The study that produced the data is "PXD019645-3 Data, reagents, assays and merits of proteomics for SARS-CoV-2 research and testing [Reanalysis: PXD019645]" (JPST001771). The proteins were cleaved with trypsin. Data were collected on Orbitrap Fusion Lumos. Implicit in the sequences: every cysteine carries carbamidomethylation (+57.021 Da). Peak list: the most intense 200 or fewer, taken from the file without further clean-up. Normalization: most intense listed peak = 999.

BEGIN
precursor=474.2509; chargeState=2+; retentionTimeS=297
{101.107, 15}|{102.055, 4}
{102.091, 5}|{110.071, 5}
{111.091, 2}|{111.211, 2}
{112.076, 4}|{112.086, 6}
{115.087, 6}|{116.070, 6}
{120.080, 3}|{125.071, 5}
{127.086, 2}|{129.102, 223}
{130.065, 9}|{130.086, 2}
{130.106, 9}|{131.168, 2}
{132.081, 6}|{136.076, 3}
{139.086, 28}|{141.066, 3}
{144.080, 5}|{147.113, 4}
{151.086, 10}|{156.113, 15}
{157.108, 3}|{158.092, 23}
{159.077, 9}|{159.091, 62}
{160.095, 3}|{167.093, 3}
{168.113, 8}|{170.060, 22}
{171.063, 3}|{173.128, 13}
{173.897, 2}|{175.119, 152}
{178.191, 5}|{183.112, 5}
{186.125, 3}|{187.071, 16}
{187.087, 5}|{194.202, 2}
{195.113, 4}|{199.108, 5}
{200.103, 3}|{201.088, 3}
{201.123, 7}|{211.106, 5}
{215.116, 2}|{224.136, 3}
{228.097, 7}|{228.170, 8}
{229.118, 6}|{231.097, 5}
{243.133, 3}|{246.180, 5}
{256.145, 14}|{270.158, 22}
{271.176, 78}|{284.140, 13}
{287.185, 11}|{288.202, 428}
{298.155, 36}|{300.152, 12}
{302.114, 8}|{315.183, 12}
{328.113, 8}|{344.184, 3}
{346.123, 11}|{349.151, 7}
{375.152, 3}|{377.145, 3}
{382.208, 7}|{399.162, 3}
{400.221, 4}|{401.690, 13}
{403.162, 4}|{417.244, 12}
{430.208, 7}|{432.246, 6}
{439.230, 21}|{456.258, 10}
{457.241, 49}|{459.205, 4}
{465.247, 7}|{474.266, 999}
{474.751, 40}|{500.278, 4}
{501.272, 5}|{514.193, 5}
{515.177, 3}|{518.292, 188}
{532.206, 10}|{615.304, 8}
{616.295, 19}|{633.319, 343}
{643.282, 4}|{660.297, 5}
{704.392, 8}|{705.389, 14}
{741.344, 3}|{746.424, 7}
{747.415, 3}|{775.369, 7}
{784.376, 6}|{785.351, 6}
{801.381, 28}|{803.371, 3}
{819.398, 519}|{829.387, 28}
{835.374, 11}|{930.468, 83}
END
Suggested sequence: KWDTEIR [secure]
Calculated monoisotopic mass: 946.4872 Da; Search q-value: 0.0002; Neutral mass: 946.487 Da; Order taken from the database: none
Peak annotations: 819.398 y6, 288.202 y2, 633.319 y5, 518.292 y4, 175.119 y1, 271.176 y2-NH3, 159.091 Imm-W, 298.155 b2-NH3, 801.381 y6-H2O, 158.092 y1-NH3, 616.295 y5-NH3, 101.107 a1, 401.690 y6-NH3++, 417.244 y3, 315.183 b2, 287.185 a2, 346.123 internal DTE, 532.206 internal WDTE, 615.304 y5-H2O, 328.113 internal DTE-H2O, 302.114 internal WD, 430.208 b3, 465.247 parent-H2O++, 112.086 Imm-R-NH3, 660.297 b5, 231.097 internal TE, 459.205 internal DTEI, 102.055 Imm-E, 500.278 y4-H2O, 403.162 internal WDT, 400.221 y3-NH3, 344.184 internal TEI, 157.108 y1-H2O, 160.095 Imm-W 13C, 243.133 internal EI